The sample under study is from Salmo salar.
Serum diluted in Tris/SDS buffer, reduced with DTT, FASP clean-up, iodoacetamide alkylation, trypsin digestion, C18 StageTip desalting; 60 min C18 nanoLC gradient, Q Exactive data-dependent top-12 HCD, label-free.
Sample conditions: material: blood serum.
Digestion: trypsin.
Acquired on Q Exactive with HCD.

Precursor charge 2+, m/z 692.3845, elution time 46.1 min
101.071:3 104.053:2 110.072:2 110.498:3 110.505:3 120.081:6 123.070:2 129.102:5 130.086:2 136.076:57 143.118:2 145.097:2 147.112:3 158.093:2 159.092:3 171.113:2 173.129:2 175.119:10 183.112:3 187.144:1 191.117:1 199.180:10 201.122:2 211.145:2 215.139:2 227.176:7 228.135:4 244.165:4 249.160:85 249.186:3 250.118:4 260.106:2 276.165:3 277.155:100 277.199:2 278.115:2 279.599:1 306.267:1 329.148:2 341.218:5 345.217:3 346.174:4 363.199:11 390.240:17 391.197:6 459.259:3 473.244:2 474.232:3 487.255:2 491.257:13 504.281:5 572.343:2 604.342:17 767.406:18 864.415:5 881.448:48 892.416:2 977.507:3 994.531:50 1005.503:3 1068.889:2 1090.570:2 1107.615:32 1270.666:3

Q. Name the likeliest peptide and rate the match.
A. IYILNYLQSTR
How sure: 99%

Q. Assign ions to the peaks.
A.
175.119: y1 +R
276.165: y2 +T
363.199: y3 +S
491.257: y4 +Q
604.342: y5 +L
767.406: y6 +Y
881.448: y7 +N
994.531: y8 +L
1107.615: y9 +I
277.155: b2 +IY
390.240: b3 +I
158.093: y1-NH3
346.174: y3-NH3
473.244: y4-H2O
474.232: y4-NH3
864.415: y7-NH3
977.507: y8-NH3
249.160: a2
199.180: internal IL-CO
227.176: internal IL
228.135: internal LN
250.118: internal NY-CO
278.115: internal NY
341.218: internal ILN
391.197: internal LNY
504.281: internal YILN
101.071: Q immonium
136.076: Y immonium

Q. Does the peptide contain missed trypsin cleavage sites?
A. Missed cleavages: none.

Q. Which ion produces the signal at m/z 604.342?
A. Assignment for m/z 604.342: y5, i.e. the last 5 residues (LQSTR), charge 1+.

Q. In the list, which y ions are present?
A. y1, y2, y3, y4, y5, y6, y7, y8 and y9.